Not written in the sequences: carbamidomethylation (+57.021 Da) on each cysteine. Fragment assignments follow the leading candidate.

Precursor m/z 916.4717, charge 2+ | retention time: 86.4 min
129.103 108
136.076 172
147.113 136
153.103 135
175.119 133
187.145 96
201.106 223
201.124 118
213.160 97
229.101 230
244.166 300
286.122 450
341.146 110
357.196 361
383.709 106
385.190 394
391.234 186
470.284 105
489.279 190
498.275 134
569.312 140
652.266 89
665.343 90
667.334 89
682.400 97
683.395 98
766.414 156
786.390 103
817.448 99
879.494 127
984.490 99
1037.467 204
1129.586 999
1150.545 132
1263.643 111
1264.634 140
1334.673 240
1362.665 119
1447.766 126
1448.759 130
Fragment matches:
y1: 147.113
y2: 244.166
y3: 391.234
y8: 1037.467
y9: 1150.545
y10: 1263.643
y11: 1334.673
y12: 1447.766
b2: 229.101
b3: 286.122
b4: 385.190
b5: 498.275
b6: 569.312
b7: 682.400
y1-H2O: 129.103
a2: 201.106
a4: 357.196
int(VL): 213.160
y12+i: 1448.759
Hits:
#1 PMGVLALLDEECLFPK - 99%
Modified residues: only the fixed ones
Cleavages seen: 10 of 15
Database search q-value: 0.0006
Neutral mass: 1830.929 Da
Order taken from the database: P1-M2, D9-L13

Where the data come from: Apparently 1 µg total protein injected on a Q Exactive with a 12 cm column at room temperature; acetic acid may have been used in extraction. Enzymatic digestion was performed using trypsin. The method of fragmentation was HCD.